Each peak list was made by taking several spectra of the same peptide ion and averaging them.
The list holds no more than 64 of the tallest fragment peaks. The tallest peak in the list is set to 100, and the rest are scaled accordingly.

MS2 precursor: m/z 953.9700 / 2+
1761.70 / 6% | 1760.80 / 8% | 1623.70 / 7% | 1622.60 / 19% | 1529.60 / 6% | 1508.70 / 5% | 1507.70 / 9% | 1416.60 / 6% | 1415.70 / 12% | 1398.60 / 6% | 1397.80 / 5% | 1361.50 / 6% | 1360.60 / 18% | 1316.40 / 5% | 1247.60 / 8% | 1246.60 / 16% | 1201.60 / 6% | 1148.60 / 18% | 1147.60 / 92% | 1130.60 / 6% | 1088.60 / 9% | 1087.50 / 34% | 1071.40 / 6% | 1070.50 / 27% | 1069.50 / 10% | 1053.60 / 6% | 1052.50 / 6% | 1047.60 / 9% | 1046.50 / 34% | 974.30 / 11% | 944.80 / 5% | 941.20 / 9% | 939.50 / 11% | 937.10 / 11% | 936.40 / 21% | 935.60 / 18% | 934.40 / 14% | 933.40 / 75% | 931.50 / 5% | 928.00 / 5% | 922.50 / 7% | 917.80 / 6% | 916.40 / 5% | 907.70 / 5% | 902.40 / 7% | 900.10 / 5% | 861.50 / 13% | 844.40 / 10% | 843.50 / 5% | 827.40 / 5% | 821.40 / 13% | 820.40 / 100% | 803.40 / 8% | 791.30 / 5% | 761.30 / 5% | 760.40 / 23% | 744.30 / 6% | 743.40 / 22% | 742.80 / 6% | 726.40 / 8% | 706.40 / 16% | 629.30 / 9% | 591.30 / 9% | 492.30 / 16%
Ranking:
1. NAVDFNVTLINDVNC[+57.0215]AK | very strong
Modified residues: carbamidomethylation on C15; Formula: C81H131N23O28S; Monoisotopic mass: 1905.9255 Da; Share of listed intensity explained: 81%; Cleavages seen: 13 of 16; Order not fixed by the main ion series: N1-V3, C15-A16
Annotated peaks: 492.30: y4, 591.30: y5, 706.40: y6, 743.40: b7-NH3, 744.30: b7-NH3 13C, 760.40: b7, 761.30: b7 13C, 820.40: y7, 821.40: y7 13C, 843.50: b8-H2O, 844.40: b8-NH3, 861.50: b8 or y15²⁺, 916.40: y8-NH3, 933.40: y8, 934.40: y8 13C, 974.30: b9, 1046.50: y9, 1047.60: y9 13C, 1069.50: b10-H2O, 1070.50: b10-NH3, 1071.40: b10-NH3 13C, 1087.50: b10, 1088.60: b10 13C, 1130.60: y10-NH3, 1147.60: y10, 1148.60: y10 13C, 1201.60: b11, 1246.60: y11, 1247.60: y11 13C, 1360.60: y12, 1361.50: y12 13C, 1397.80: b13-H2O, 1398.60: b13-NH3, 1415.70: b13, 1416.60: b13 13C, 1507.70: y13, 1508.70: y13 13C, 1529.60: b14, 1622.60: y14, 1623.70: y14 13C, 1760.80: b16, 1761.70: b16 13C

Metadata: Origin (species): Schizosaccharomyces pombe. Method used for fragmentation: CID. Expect fragment mass errors of up to 0.5 m/z.